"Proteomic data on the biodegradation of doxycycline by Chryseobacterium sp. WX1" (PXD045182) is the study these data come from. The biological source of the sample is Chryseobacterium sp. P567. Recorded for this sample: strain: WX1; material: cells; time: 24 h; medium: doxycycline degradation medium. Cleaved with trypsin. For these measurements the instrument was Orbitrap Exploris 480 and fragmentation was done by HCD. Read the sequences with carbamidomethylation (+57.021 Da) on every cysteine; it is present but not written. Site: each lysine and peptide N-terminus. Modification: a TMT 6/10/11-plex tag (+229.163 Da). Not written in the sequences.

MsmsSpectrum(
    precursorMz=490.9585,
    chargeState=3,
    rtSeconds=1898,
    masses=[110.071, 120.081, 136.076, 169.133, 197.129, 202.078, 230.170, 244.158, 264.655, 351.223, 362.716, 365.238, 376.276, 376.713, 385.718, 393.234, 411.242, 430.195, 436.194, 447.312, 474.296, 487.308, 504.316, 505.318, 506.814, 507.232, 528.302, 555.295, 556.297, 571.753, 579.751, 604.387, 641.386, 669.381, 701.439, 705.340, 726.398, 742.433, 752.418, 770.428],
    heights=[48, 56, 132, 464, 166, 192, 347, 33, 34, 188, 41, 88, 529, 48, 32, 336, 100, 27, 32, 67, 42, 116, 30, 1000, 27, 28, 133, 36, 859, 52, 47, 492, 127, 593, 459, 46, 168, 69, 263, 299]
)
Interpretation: YYLTPVEK
Reliability: very strong
PTMs: only the fixed ones; Chemical formula: C65[13C]8H113N11[15N]2O18; Precursor error: +0.1 ppm; Backbone bonds with an ion: 7 of 7; Precursor neutral mass: 1469.854 Da; Cleavage: one end was not made by the enzyme; Residues whose order the peaks leave open: none
Fragment assignments:
  376.28 y1
  505.32 y2
  604.39 y3
  701.44 y4
  351.22 y4 2+
  393.23 b1
  556.30 b2
  669.38 b3
  770.43 b4
  487.31 y2-H2O
  244.16 y2-H2O 2+
  752.42 b4-H2O
  365.24 a1
  528.30 a2
  641.39 a3
  742.43 a4
  169.13 PV-CO internal
  197.13 PV internal
  136.08 immonium Y
  230.17 whole tag